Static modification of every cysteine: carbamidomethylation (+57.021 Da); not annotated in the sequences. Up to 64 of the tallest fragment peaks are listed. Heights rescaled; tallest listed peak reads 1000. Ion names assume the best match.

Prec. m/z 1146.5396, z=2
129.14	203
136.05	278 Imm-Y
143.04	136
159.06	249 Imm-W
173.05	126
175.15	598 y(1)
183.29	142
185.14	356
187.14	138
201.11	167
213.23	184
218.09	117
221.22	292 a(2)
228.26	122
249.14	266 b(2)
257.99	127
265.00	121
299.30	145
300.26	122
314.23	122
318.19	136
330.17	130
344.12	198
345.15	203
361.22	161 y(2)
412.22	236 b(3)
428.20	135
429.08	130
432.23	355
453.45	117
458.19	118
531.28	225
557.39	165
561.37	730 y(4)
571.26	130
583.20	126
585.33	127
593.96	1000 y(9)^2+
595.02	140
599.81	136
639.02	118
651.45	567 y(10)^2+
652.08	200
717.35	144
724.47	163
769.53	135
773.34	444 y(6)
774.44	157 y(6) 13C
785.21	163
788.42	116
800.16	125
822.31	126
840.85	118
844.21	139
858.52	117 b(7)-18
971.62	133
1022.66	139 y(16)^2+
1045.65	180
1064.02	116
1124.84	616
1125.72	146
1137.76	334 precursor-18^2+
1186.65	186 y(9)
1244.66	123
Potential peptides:
1) TFYYTTVDDAWRPDTVWR | probable
Formula: C107H146N26O31; Calculated monoisotopic mass: 2291.0647 Da; Error: -0.0 ppm; Intensity explained: 43%; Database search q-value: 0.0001; Source protein: Protease 2 (MSMEG_5839, A0R4H9); Residues: 202-219; Stretches of unproven order: T1-F2, Y4-D8, A10-R12, P13-D14, T15-V16

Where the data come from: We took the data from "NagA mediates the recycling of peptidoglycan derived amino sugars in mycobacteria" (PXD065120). Biological source: Mycolicibacterium smegmatis. Conditions of this sample: material: whole cells; medium: Middlebrook 7H9; time: mid-exponential phase (OD600 0.8); genotype: nagA deletion mutant. For digestion, trypsin was used. The data come from Orbitrap Fusion. Fragment tolerance: 0.5 m/z.